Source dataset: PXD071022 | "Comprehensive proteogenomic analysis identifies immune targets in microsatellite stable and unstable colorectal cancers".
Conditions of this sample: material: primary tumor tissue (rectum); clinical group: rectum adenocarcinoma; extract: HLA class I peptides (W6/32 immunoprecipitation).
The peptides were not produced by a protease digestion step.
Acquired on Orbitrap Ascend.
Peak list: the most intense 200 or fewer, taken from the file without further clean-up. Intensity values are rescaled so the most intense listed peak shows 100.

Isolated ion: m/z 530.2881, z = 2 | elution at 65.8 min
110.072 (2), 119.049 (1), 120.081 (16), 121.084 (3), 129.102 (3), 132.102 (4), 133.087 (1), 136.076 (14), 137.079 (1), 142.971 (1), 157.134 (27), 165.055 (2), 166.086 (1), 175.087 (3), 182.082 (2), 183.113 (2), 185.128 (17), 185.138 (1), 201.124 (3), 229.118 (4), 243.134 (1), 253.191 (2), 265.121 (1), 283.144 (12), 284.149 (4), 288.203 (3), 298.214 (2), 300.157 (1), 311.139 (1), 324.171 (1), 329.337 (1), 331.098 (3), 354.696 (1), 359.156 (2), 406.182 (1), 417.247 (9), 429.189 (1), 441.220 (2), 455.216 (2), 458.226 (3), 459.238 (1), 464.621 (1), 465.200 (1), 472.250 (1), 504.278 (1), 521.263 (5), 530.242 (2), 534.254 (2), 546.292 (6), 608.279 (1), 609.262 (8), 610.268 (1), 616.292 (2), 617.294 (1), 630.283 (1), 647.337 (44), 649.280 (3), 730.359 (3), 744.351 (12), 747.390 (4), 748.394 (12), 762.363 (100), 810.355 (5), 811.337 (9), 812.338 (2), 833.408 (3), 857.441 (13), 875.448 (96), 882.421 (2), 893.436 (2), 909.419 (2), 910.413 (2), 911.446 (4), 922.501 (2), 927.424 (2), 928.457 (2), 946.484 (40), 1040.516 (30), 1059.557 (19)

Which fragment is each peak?
132.102 (y1 +L) | 288.203 (y2 +R) | 417.247 (y3 +E) | 546.292 (y4 +E) | 647.337 (y5 +T) | 324.171 (y5++) | 762.363 (y6 +D) | 875.448 (y7 +I) | 946.484 (y8 +A) | 185.128 (b2 +LA) | 298.214 (b3 +I) | 744.351 (y6-H2O) | 857.441 (y7-H2O) | 911.446 (b8-NH3) | 157.134 (a2) | 201.124 (internal ID-CO) | 229.118 (internal ID) | 300.157 (internal AID)

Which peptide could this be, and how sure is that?
* LAIDTEERL | very strong, 99%

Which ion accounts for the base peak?
m/z 762.363 = y6; the last 6 residues (DTEERL), charge 1+.